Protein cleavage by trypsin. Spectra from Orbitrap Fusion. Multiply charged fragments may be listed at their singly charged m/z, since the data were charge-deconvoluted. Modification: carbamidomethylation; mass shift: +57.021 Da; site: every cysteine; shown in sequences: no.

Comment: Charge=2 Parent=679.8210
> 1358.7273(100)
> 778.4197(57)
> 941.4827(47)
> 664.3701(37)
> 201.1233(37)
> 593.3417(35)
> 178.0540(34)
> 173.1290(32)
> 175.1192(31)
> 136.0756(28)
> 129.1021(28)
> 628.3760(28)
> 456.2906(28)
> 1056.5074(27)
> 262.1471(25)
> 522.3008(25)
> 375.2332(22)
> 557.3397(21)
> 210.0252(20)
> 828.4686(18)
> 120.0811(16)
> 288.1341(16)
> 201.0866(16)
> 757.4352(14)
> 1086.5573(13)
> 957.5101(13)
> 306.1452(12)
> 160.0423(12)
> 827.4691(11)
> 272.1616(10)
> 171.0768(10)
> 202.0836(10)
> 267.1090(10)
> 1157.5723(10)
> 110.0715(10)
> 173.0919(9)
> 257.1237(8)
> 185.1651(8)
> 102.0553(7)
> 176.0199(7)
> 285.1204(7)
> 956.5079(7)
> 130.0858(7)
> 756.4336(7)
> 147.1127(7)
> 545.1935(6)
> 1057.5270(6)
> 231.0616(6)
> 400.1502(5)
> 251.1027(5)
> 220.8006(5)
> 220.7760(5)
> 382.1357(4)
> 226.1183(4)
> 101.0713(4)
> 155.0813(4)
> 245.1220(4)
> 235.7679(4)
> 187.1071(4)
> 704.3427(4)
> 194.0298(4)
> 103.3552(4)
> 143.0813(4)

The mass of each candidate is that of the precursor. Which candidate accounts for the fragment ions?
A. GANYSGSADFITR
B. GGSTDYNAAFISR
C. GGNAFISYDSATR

GGSTDYNAAFISR, choice B.

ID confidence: 0.99
Ion assignments:
mz,ion
120.0811,imm. F
136.0756,imm. Y
175.1192,y1
202.0836,b3
245.1220,y2-NH3
257.1237,int NAA
262.1471,y2
285.1204,b4-H2O
375.2332,y3
400.1502,b5-H2O
522.3008,y4
593.3417,y5
664.3701,y6
778.4197,y7
941.4827,y8
1056.5074,y9
1157.5723,y10